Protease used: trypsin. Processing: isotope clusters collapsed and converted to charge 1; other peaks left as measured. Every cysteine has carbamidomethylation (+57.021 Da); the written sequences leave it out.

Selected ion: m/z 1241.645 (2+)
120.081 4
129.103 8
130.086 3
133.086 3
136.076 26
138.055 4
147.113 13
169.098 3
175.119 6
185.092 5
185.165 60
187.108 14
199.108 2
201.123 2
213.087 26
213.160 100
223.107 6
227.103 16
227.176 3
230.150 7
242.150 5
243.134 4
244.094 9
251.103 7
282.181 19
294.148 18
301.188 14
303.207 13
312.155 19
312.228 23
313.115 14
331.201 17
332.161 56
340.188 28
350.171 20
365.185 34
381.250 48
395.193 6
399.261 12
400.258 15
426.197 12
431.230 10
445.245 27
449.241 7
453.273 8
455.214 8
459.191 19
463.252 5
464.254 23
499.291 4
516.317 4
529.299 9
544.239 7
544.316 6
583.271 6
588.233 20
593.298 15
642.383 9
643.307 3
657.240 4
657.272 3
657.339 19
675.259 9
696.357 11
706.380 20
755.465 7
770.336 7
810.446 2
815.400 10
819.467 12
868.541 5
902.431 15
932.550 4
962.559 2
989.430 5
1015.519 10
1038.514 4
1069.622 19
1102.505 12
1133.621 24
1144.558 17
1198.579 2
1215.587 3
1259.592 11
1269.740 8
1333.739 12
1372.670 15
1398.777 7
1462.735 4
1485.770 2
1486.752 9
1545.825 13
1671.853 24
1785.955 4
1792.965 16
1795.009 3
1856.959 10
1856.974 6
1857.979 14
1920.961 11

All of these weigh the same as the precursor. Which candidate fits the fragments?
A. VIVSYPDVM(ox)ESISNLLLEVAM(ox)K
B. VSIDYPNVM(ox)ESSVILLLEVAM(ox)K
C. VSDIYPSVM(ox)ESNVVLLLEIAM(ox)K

A, i.e. VIVSYPDVM(ox)ESISNLLLEVAM(ox)K. Counting the matched b and y ions gives 14 for A, 9 for B and 4 for C.

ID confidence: firm, 99%
Assignments: {"147.113": "y1", "294.148": "y2", "365.185": "y3", "464.254": "y4", "593.298": "y5", "706.380": "y6", "819.467": "y7", "932.550": "y8", "1133.621": "y10", "1333.739": "y12", "1920.961": "y17", "213.160": "b2", "312.228": "b3", "399.261": "b4", "129.103": "y1-18", "130.086": "y1-17", "230.150": "y2-64", "301.188": "y3-64", "400.258": "y4-64", "529.299": "y5-64", "642.383": "y6-64", "755.465": "y7-64", "1069.622": "y10-64", "1269.740": "y12-64", "1398.777": "y13-64", "1545.825": "y14-64", "1856.974": "y17-64", "381.250": "b4-18", "544.316": "b5-18", "1486.752": "b14-64", "185.165": "a2", "312.155": "int(PDV)", "332.161": "int(VSY-18)", "350.171": "int(VSY)", "459.191": "int(PDVM(ox))", "463.252": "int(IVSY)", "588.233": "int(PDVM(ox)E)", "136.076": "Y immonium", "1857.979": "y17-64 isotope"}